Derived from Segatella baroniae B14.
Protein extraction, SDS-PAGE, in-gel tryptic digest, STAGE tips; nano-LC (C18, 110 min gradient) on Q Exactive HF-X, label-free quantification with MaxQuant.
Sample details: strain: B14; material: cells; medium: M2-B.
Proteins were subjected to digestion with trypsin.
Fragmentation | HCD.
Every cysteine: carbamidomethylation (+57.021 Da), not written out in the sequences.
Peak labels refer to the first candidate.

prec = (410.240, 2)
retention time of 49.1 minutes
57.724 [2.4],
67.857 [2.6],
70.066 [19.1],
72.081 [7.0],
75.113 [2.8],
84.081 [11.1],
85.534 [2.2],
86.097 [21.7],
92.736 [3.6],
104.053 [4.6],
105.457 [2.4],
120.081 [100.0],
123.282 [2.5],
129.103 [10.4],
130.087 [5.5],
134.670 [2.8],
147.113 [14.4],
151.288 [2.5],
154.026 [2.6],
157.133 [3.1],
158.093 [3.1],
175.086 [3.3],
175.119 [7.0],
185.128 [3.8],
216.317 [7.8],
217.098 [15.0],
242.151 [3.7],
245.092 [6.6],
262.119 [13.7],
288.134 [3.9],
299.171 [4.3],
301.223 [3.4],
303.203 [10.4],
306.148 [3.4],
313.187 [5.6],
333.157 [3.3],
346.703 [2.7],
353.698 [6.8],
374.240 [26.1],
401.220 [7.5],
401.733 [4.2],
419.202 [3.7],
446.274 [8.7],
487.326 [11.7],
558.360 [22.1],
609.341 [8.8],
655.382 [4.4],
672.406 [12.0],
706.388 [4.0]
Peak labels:
147.113 y1 +K
303.203 y3 +GV
374.240 y4 +A
487.326 y5 +L
558.360 y6 +A
672.406 y7 +N
262.119 b2 +FN
333.157 b3 +A
129.103 y1-H2O
130.087 y1-NH3
655.382 y7-NH3
245.092 b2-NH3
157.133 int(AL-CO)
185.128 int(AL)
242.151 int(LAG)
299.171 int(NAL)
313.187 int(ALAG)
72.081 imm. V
84.081 imm. K-NH3
86.097 imm. L/I
120.081 imm. F
Peptide call: FNALAGVK
Assignment confidence: 99%
Theoretical neutral mass: 818.4650 Da
Intensity explained: 68%
Backbone bonds with an ion: 6 of 7
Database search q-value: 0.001
From protein: Major outer membrane protein OmpA (PBR_1963, D8DWD3)
Residues: 219-226
Cleavage: one end was not made by the enzyme
Residues the ladder does not order: G6-V7